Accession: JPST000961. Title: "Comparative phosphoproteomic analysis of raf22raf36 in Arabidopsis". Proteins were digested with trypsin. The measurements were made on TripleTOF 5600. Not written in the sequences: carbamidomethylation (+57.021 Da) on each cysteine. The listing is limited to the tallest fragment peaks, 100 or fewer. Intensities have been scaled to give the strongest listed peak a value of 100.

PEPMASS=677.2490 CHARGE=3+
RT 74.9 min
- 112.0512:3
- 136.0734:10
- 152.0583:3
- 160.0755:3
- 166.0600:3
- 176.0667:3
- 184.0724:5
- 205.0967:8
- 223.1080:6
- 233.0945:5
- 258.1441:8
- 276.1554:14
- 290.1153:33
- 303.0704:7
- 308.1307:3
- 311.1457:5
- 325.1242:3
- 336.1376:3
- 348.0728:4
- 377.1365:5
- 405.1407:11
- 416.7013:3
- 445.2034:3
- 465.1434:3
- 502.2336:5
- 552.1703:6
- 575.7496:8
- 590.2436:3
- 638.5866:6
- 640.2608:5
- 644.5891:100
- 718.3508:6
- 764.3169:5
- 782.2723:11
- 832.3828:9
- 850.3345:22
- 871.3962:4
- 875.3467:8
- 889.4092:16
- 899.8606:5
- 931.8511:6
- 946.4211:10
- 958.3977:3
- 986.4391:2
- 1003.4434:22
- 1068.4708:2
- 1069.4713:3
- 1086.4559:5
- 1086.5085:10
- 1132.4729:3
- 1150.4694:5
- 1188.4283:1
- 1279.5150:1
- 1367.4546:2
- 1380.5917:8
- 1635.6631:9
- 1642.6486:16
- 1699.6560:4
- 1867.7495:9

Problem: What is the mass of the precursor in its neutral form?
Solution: 2028.725 Da, found by subtracting 1.00728 from the m/z and multiplying the difference by 3.

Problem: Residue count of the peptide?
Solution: 20 residues.

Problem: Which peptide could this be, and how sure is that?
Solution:
#1 S[Phospho]YGDM[Oxidation]TEM[Oxidation]GGGGGGGGRDEK (0.99)

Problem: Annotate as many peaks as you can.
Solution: 136.0734 is immonium Y; 233.0945 is b2-H3PO4+; 258.1441 is y2-H2O+; 276.1554 is y2+; 290.1153 is b3-H3PO4+; 303.0704 is a2+; 405.1407 is b4-H3PO4+; 416.7013 is y9++; 445.2034 is y10++; 502.2336 is y12++; 552.1703 is b5-H3PO4+; 575.7496 is y13++; 640.2608 is y14++; 644.5891 is precursor-H3PO4+++; 718.3508 is y7+; 764.3169 is y16++; 782.2723 is b7-H3PO4+; 832.3828 is y9+; 850.3345 is y18++; 871.3962 is y10-H2O+; 889.4092 is y10+; 899.8606 is y19-CH4SO++; 931.8511 is y19++; 946.4211 is y11+; 986.4391 is y12-NH3+; 1003.4434 is y12+; 1132.4729 is y13-H2O+; 1150.4694 is y13+; 1279.5150 is y14+; 1380.5917 is y15+; 1635.6631 is y18-CH4SO+; 1642.6486 is y17+; 1699.6560 is y18+